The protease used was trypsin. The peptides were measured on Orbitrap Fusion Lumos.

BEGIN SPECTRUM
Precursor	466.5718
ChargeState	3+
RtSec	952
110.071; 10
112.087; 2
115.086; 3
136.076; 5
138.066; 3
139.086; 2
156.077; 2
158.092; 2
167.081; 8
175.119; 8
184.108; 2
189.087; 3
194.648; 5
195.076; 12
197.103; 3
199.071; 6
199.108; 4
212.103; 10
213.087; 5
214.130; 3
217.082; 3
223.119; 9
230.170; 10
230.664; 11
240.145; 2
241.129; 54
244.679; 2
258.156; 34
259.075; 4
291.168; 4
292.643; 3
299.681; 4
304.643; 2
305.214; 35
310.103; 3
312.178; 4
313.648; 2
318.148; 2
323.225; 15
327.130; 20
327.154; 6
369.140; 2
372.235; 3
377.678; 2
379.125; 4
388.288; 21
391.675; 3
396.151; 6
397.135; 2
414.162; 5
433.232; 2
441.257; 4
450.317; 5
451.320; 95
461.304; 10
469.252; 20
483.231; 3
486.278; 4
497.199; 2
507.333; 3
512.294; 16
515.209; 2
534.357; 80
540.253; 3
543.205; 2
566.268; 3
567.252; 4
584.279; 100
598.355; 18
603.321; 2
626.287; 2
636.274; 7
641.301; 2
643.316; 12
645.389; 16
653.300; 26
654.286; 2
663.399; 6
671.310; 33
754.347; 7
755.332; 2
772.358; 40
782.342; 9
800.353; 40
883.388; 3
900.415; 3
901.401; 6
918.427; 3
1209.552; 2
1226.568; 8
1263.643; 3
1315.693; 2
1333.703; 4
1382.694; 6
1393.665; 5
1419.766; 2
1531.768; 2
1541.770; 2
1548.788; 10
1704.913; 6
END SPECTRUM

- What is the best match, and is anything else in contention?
  TRPNDSEM[+15.9949]K[+304.2071]
Conf.: 99%

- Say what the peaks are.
  112.087	imm(R-17)
184.108	internal PN-28
189.087	internal SE-28
199.071	internal SE-18
212.103	internal PN
217.082	internal SE
240.145	b2-18
241.129	b2-17
258.156	b2
291.168	y2-17^2
292.643	b5^2
299.681	y2^2
305.214	tag ion
327.130	internal PND
327.154	b6-18^2
391.675	b7-18^2
414.162	internal PNDS
441.257	a4
451.320	y1
469.252	b4
483.231	internal RPND
534.357	y2-64
543.205	internal PNDSE
566.268	b5-18
567.252	b5-17
584.279	b5
598.355	y2
643.316	a6
653.300	b6-18
654.286	b6-17
663.399	y3-64
671.310	b6
772.358	a7
782.342	b7-18
800.353	b7
883.388	b8-64

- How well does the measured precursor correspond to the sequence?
  From the calculated m/z, 466.5720, an error of -0.4 ppm follows.

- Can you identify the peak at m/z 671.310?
  Identity of m/z 671.310: b6 - the first 6 residues (TRPNDS), charge 1+.

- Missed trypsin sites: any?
  Zero.